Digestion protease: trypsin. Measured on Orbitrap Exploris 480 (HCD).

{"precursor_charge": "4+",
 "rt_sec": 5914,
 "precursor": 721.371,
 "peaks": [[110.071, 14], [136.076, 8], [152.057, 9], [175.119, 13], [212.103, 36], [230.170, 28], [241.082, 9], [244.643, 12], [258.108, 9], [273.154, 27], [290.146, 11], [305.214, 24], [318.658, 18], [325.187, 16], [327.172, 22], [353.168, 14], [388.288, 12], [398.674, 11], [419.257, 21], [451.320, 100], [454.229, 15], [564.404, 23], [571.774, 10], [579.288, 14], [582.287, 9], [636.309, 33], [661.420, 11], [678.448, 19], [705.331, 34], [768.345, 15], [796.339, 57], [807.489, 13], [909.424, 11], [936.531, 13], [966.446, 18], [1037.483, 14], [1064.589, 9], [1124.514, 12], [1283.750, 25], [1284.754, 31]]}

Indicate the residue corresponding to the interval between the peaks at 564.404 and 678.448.
The gap comes to 114.044. The residue that fits is asparagine (N), residue mass 114.043.

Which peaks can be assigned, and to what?
451.32,y1
564.40,y2
678.45,y3
807.49,y4
936.53,y5
1064.59,y6
419.26,b1
579.29,b2
636.31,b3
796.34,b4
909.42,b5
966.45,b6
1037.48,b7
1124.51,b8
661.42,y3-NH3
768.35,a4
212.10,internal PN
258.11,internal EQ
325.19,internal PNL
454.23,internal PNLE
582.29,internal PNLEQ
305.21,cleaved tag

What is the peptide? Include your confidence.
#1 (+304.21)-NC(+57.02)GC(+57.02)LGASPNLEQLQEENLK(+304.21): 99%

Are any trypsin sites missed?
None present.

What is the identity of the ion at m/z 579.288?
The peak at m/z 579.288 is the ion b2, which here means the first 2 residues (NC), charge 1+.

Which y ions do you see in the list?
y1, y2, y3, y4, y5 and y6.